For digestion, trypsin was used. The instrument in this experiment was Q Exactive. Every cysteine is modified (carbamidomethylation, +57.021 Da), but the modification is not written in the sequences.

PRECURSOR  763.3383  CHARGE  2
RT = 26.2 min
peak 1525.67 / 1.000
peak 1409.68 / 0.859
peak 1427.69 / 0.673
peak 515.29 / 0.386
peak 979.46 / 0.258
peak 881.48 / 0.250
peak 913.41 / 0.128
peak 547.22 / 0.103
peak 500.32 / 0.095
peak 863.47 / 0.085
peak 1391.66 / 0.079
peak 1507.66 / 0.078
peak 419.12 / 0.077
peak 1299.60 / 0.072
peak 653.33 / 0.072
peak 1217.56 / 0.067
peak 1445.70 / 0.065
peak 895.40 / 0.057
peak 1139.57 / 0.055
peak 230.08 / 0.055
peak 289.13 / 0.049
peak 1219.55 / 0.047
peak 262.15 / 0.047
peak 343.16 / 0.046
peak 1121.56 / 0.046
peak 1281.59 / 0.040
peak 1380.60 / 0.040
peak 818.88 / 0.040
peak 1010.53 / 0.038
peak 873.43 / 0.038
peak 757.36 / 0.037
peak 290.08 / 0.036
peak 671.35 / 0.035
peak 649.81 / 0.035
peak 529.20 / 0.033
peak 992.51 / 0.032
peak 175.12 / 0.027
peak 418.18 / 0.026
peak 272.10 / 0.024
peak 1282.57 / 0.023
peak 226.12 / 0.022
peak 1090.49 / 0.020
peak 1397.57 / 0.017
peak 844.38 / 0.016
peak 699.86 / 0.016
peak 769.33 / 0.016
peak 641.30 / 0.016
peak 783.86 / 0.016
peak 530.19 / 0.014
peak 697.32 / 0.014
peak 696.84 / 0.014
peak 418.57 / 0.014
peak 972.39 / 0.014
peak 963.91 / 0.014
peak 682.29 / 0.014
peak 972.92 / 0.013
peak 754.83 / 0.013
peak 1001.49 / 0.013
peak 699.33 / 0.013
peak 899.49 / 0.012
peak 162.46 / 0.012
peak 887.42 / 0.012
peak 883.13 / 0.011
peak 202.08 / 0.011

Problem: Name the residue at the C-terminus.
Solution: That is arginine (R).

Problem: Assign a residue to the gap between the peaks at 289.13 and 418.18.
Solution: They sit 129.05 apart, and that matches glutamate (E) (residue mass 129.04).

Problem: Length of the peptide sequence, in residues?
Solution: Its length is 13 residues.

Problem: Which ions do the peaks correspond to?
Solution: 175.12 (y1) | 262.15 (y2) | 515.29 (y5) | 682.29 (y6) | 769.33 (y7) | 979.46 (y9) | 1397.57 (y12) | 289.13 (b2) | 418.18 (b3) | 547.22 (b4) | 757.36 (b6) | 844.38 (b7) | 671.35 (y7-H3PO4) | 881.48 (y9-H3PO4) | 1010.53 (y10-H3PO4) | 1090.49 (y10-H2O) | 1139.57 (y11-H3PO4) | 1299.60 (y12-H3PO4) | 272.10 (b2-NH3) | 529.20 (b4-H2O) | 530.19 (b4-NH3) | 913.41 (b8-H3PO4) | 754.83 (precursor-NH3++) | 1525.67 (precursor) | 419.12 (CEE internal)

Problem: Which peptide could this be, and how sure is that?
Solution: KCEEPLSS[Phospho]PGVSR (prob. 0.99)

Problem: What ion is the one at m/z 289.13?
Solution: Identity of m/z 289.13: b2 - the first 2 residues (KC), charge 1+.